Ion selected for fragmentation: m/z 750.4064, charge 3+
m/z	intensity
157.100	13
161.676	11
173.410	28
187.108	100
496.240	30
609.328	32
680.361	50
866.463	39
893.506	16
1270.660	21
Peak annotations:
157.100	b(2)
187.108	y(2)
496.240	internal-PSPVD
609.328	internal-PSPVDI
866.463	y(9)
893.506	b(9)
1270.660	b(12)
Peptide call: GVQPLLDAVVDYLPSPVDIAPA - 60%

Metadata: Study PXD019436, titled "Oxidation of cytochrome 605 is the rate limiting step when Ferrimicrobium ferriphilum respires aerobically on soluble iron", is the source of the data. The sample derives from Ferrimicrobium acidiphilum DSM 19497. Recorded for this sample: strain: DSM 19497; material: cells. Protease: trypsin. The instrument was Orbitrap Fusion, and the fragmentation method was HCD.